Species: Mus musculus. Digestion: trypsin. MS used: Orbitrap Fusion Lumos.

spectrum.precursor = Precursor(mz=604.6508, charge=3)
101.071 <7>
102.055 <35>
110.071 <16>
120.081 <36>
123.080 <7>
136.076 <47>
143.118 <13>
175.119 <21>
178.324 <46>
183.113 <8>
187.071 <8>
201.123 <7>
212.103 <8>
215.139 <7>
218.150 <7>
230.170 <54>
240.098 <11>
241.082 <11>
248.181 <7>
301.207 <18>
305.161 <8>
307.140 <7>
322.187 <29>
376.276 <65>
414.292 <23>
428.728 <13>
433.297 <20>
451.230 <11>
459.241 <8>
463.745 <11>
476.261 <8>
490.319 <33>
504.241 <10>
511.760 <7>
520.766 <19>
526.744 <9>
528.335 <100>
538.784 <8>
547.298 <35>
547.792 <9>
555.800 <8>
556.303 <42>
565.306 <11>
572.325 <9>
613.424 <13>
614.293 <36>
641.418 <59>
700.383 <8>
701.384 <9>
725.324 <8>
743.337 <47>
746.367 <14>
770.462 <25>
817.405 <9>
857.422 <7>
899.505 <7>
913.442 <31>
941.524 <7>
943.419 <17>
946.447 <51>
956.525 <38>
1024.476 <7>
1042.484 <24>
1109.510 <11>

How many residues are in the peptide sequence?
It has 13 residues.

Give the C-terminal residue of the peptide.
Arginine, written R.

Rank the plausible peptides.
  [TMT6plex]-ALNLEEGIEYEFR [99%]

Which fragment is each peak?
175.119,y_1+
322.187,y_2+
451.230,y_3+
614.293,y_4+
743.337,y_5+
913.442,y_7+
1042.484,y_8+
301.207,b_1+
414.292,b_2+
528.335,b_3+
641.418,b_4+
770.462,b_5+
899.505,b_6+
956.525,b_7+
305.161,y_2-NH3+
725.324,y_5-H2O+
1024.476,y_8-H2O+
613.424,a_4+
187.071,internal EG
102.055,E immonium
120.081,F immonium
136.076,Y immonium
230.170,intact tag
Likely interfering peptide: [TMT6plex]-NDLQLQVQAEADGLADAEER, charge 4, m/z 604.30; its peaks: b_2+ 459.241, y_4+ 504.241, b_3+ 572.325, b_4+ 700.383, b_6+ 941.524